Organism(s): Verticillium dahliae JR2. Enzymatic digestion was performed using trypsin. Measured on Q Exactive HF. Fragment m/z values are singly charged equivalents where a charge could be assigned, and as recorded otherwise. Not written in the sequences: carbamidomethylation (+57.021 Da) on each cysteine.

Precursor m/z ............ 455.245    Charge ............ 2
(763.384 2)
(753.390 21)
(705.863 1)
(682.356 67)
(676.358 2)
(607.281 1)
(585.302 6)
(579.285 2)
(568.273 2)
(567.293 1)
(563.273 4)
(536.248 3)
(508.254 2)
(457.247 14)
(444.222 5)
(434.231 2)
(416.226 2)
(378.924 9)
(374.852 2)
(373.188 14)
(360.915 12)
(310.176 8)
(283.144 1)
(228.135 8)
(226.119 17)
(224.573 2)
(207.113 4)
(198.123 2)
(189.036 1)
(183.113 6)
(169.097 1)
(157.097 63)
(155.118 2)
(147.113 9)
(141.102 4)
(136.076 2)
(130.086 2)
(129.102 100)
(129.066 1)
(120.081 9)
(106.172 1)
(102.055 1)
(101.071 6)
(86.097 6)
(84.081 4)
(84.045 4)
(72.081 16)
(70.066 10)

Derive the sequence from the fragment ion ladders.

Charge 2+ and m/z 455.245 put the neutral mass of the precursor at 908.475 Da.

y fragments, read from the C-terminus, starting with one water and one proton (19.018):
y1 147.113: +128.095 = K
y2 310.176: +163.063 = Y
y3 457.247: +147.071 = F
y4 585.302: +128.055 = Q
y5 682.356: +97.054 = P
y6 753.390: +71.034 = A
From the last y ion to the whole peptide (MH+): 156.09 = tentatively R, or G + V, order unknown

The b-ion series, read from the N-terminus, with a start of 1.007 (one proton):
b? 157.097: +156.090 = tentatively R, or G + V, order unknown
b? 228.135: +71.038 = A
b? 763.384: +535.249 = an unresolved gap
Gap between the last b ion and the whole peptide (MH+, less water): 128.09 = K

Partial sequence: {156.090}APQFYK.

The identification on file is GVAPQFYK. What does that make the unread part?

156.090: GV, 156.090 by calculation
Calculated mass 908.476 Da; observed 908.475 Da.

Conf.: 99%
Fragment assignments:
70.066: immonium P
72.081: immonium V
84.045: immonium Q-NH3
84.081: immonium K-NH3
101.071: immonium Q
120.081: immonium F
129.102: a2
130.086: y1-NH3
136.076: immonium Y
141.102: AP-CO internal
147.113: y1
157.097: b2
169.097: AP internal
198.123: PQ-CO internal
226.119: PQ internal
228.135: b3
310.176: y2
373.188: PQF internal
444.222: APQF internal
457.247: y3
536.248: PQFY internal
567.293: y4-H2O
568.273: y4-NH3
585.302: y4
682.356: y5
753.390: y6
763.384: b7